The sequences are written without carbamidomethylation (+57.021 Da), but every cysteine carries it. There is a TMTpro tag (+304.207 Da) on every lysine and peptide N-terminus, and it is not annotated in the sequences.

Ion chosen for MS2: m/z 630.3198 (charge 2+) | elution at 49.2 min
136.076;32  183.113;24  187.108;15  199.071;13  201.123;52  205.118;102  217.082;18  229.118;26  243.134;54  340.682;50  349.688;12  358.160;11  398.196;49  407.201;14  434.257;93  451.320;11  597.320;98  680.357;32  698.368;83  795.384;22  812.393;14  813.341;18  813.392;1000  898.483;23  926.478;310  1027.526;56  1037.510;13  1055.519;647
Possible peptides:
1) EYTDLEVS, 99%
Modified residues: only the fixed ones
Calculated monoisotopic mass: 1258.6254 Da
Intensity explained: 93%
Protein: Reticulon-4 (Rtn4, Q99P72)
Measured neutral mass: 1258.625 Da
Cleavage: one end was not made by the enzyme
Marked peaks:
- 136.08: imm(Y)
- 187.11: y2-H2O
- 199.07: int(TD-H2O)
- 201.12: int(DL-CO)
- 205.12: y2
- 217.08: int(TD)
- 229.12: int(DL)
- 243.13: int(LE)
- 358.16: int(DLE)
- 434.26: b1
- 597.32: b2
- 680.36: b3-H2O
- 698.37: b3
- 795.38: b4-H2O
- 813.39: b4
- 898.48: a5
- 926.48: b5
- 1027.53: a6
- 1037.51: b6-H2O
- 1055.52: b6

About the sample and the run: Material from Mus musculus was analysed. Conditions of this sample: extract: streptavidin-enriched biotinylated proteins; fraction: fraction 1. Proteins were digested with trypsin. Acquired with HCD fragmentation.